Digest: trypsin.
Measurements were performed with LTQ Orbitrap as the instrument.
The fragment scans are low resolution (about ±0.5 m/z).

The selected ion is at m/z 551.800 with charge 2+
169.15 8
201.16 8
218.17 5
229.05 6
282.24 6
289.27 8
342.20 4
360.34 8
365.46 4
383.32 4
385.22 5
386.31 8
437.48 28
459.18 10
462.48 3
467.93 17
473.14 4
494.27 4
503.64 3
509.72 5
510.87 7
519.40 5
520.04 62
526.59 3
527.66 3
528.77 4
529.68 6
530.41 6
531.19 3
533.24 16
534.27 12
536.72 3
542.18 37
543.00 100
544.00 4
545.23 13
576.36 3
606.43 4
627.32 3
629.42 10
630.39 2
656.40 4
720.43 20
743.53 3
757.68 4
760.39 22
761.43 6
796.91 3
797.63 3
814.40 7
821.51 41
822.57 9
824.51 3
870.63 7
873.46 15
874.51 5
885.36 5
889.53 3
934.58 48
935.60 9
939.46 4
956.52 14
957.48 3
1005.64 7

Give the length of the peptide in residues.
It contains 11 residues.

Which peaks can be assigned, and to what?
ion	m/z
y2 +AK	218.17
y3 +A	289.27
y4 +A	360.34
y6 +M(+15.99)V	606.43
y7 +N	720.43
y8 +T	821.51
y9 +L	934.58
y9(2+)	467.93
y10 +A	1005.64
b2 +PA	169.15
b3 +L	282.24
b4 +T	383.32
b7 +NM(+15.99)V	743.53
b8 +A	814.40
b10 +AA	956.52
y2-17	201.16
y4-18	342.20
b6-17	627.32
b10-17	939.46
precursor-18(2+)	543.00
y8 13C	822.57
y9 13C	935.60
b10 13C	957.48

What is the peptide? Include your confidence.
PALTNM(+15.99)VAAAK, 99%

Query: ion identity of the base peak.
For m/z 543.00, the assignment is precursor-18(2+): the whole peptide after loss of water.

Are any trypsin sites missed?
No site was missed.